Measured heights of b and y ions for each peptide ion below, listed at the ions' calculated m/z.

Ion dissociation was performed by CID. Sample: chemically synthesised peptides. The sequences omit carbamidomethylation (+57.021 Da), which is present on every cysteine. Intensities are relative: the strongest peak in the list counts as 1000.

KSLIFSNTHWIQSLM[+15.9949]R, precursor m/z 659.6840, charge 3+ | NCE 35
mass=216.134, RelativeIntensity=20, label=b2
mass=218.123, RelativeIntensity=5, label=y3^2
mass=295.189, RelativeIntensity=6, label=b5^2
mass=322.154, RelativeIntensity=20, label=y2
mass=329.218, RelativeIntensity=26, label=b3
mass=382.210, RelativeIntensity=3, label=y6^2
mass=435.238, RelativeIntensity=15, label=y3
mass=442.302, RelativeIntensity=60, label=b4
mass=446.250, RelativeIntensity=12, label=b8^2
mass=475.250, RelativeIntensity=38, label=y7^2
mass=514.780, RelativeIntensity=204, label=b9^2
mass=522.270, RelativeIntensity=97, label=y4
mass=543.779, RelativeIntensity=106, label=y8^2
mass=589.371, RelativeIntensity=57, label=b5
mass=594.303, RelativeIntensity=162, label=y9^2
mass=607.819, RelativeIntensity=291, label=b10^2
mass=650.329, RelativeIntensity=522, label=y5
mass=651.325, RelativeIntensity=330, label=y10^2
mass=676.403, RelativeIntensity=19, label=b6
mass=694.841, RelativeIntensity=96, label=y11^2
mass=728.391, RelativeIntensity=115, label=b12^2
mass=763.413, RelativeIntensity=241, label=y6
mass=768.375, RelativeIntensity=375, label=y12^2
mass=771.907, RelativeIntensity=39, label=b13^2
mass=790.446, RelativeIntensity=38, label=b7
mass=824.917, RelativeIntensity=287, label=y13^2
mass=828.449, RelativeIntensity=22, label=b14^2
mass=891.493, RelativeIntensity=60, label=b8
mass=901.967, RelativeIntensity=19, label=b15^2
mass=924.975, RelativeIntensity=1000, label=y15^2
mass=949.492, RelativeIntensity=212, label=y7
mass=1028.552, RelativeIntensity=69, label=b9
mass=1086.551, RelativeIntensity=34, label=y8
mass=1187.599, RelativeIntensity=3, label=y9
mass=1214.632, RelativeIntensity=4, label=b10
mass=1327.716, RelativeIntensity=9, label=b11
mass=1388.674, RelativeIntensity=4, label=y11

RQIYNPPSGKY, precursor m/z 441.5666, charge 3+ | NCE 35
mass=143.087, RelativeIntensity=1, label=b2^2
mass=182.081, RelativeIntensity=53, label=y1
mass=184.102, RelativeIntensity=3, label=y3^2
mass=199.629, RelativeIntensity=2, label=b3^2
mass=276.145, RelativeIntensity=11, label=y5^2
mass=281.161, RelativeIntensity=56, label=b4^2
mass=285.167, RelativeIntensity=19, label=b2
mass=310.176, RelativeIntensity=6, label=y2
mass=324.671, RelativeIntensity=1000, label=y6^2
mass=338.182, RelativeIntensity=174, label=b5^2
mass=367.198, RelativeIntensity=28, label=y3
mass=381.693, RelativeIntensity=90, label=y7^2
mass=386.709, RelativeIntensity=65, label=b6^2
mass=398.251, RelativeIntensity=219, label=b3
mass=435.235, RelativeIntensity=8, label=b7^2
mass=454.230, RelativeIntensity=54, label=y4
mass=463.224, RelativeIntensity=12, label=y8^2
mass=478.751, RelativeIntensity=14, label=b8^2
mass=507.262, RelativeIntensity=11, label=b9^2
mass=551.282, RelativeIntensity=421, label=y5
mass=561.314, RelativeIntensity=173, label=b4
mass=571.309, RelativeIntensity=14, label=b10^2
mass=583.796, RelativeIntensity=3, label=y10^2
mass=648.335, RelativeIntensity=216, label=y6
mass=675.357, RelativeIntensity=554, label=b5
mass=762.378, RelativeIntensity=25, label=y7
mass=772.410, RelativeIntensity=1, label=b6
mass=925.441, RelativeIntensity=1, label=y8
mass=956.495, RelativeIntensity=1, label=b8
mass=1013.516, RelativeIntensity=1, label=b9

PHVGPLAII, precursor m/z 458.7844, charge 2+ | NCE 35
mass=132.102, RelativeIntensity=27, label=y1
mass=235.119, RelativeIntensity=37, label=b2
mass=245.186, RelativeIntensity=173, label=y2
mass=301.176, RelativeIntensity=4, label=b6^2
mass=316.223, RelativeIntensity=23, label=y3
mass=334.187, RelativeIntensity=21, label=b3
mass=336.695, RelativeIntensity=268, label=b7^2
mass=391.209, RelativeIntensity=21, label=b4
mass=393.237, RelativeIntensity=843, label=b8^2
mass=410.258, RelativeIntensity=1, label=y8^2
mass=429.307, RelativeIntensity=4, label=y4
mass=488.262, RelativeIntensity=4, label=b5
mass=526.360, RelativeIntensity=22, label=y5
mass=583.381, RelativeIntensity=37, label=y6
mass=601.346, RelativeIntensity=87, label=b6
mass=672.383, RelativeIntensity=1000, label=b7
mass=682.450, RelativeIntensity=13, label=y7
mass=785.467, RelativeIntensity=473, label=b8
mass=819.509, RelativeIntensity=1, label=y8

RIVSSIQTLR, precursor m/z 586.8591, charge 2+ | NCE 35
mass=175.119, RelativeIntensity=248, label=y1
mass=270.192, RelativeIntensity=46, label=b2
mass=272.166, RelativeIntensity=72, label=b5^2
mass=288.203, RelativeIntensity=81, label=y2
mass=328.708, RelativeIntensity=27, label=b6^2
mass=359.216, RelativeIntensity=10, label=y6^2
mass=369.261, RelativeIntensity=122, label=b3
mass=389.251, RelativeIntensity=80, label=y3
mass=392.737, RelativeIntensity=43, label=b7^2
mass=402.732, RelativeIntensity=7, label=y7^2
mass=443.261, RelativeIntensity=90, label=b8^2
mass=452.267, RelativeIntensity=3, label=y8^2
mass=456.293, RelativeIntensity=92, label=b4
mass=517.309, RelativeIntensity=96, label=y4
mass=543.325, RelativeIntensity=189, label=b5
mass=630.393, RelativeIntensity=115, label=y5
mass=656.409, RelativeIntensity=524, label=b6
mass=717.425, RelativeIntensity=134, label=y6
mass=784.468, RelativeIntensity=600, label=b7
mass=804.457, RelativeIntensity=418, label=y7
mass=885.515, RelativeIntensity=504, label=b8
mass=903.526, RelativeIntensity=753, label=y8
mass=998.599, RelativeIntensity=836, label=b9
mass=1016.610, RelativeIntensity=1000, label=y9

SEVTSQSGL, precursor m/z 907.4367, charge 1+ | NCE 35
mass=276.155, RelativeIntensity=19, label=y3
mass=316.150, RelativeIntensity=73, label=b3
mass=404.214, RelativeIntensity=349, label=y4
mass=417.198, RelativeIntensity=185, label=b4
mass=491.246, RelativeIntensity=415, label=y5
mass=504.230, RelativeIntensity=159, label=b5
mass=592.294, RelativeIntensity=659, label=y6
mass=632.289, RelativeIntensity=667, label=b6
mass=691.362, RelativeIntensity=605, label=y7
mass=719.321, RelativeIntensity=1000, label=b7
mass=776.342, RelativeIntensity=459, label=b8
mass=820.405, RelativeIntensity=2, label=y8